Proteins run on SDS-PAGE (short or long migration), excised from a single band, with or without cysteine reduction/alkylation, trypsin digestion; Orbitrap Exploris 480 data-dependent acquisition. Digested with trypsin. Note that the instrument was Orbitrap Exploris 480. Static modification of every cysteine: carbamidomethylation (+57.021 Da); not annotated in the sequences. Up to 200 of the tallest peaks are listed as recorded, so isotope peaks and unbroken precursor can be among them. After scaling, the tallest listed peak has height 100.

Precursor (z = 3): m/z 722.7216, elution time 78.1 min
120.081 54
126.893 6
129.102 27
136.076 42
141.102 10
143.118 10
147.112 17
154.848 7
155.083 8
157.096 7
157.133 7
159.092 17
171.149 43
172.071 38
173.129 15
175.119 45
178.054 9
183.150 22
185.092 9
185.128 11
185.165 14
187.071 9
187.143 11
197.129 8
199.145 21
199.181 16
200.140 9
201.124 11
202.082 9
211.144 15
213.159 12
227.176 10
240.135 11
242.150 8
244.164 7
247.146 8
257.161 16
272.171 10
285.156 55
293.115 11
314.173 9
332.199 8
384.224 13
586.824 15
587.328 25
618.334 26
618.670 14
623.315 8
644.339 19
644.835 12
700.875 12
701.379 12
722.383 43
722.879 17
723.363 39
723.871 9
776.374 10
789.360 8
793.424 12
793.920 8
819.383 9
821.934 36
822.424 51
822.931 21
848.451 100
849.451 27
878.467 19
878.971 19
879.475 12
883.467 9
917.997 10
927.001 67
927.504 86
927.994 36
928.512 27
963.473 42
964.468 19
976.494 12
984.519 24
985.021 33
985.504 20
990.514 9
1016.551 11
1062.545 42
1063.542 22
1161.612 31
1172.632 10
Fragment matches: y1 at 175.119 | y11 at 1172.632 | y11(2+) at 586.824 | y12(2+) at 644.339 | y13(2+) at 700.875 | y15(2+) at 793.424 | y16(2+) at 821.934 | y17(2+) at 878.467 | y18(2+) at 927.001 | y18(3+) at 618.334 | y19(2+) at 984.519 | b2 at 199.145 | b3 at 314.173 | y8-H2O at 927.504 | y9-NH3 at 985.504 | y18-H2O(2+) at 917.997 | b10-H2O at 976.494 | a2 at 171.149 | internal-LGN at 285.156 | y18(3+)+i at 618.670 | y12(2+)+i at 644.835 | y13(2+)+i at 701.379 | y15(2+)+i at 793.920 | y17(2+)+i at 878.971 | y17(2+)+2i at 879.475 | y8-H2O+i at 928.512 | y19(2+)+i at 985.021
Peptide call: VVDPLGNAIDGLGDIETVGRR
Posterior probability: 90%
Mods: none
Theoretical neutral mass: 2165.1440 Da
Backbone bonds with an ion: 9 of 20
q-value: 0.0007
Order not shown by the fragments: N7-A8, G11-R20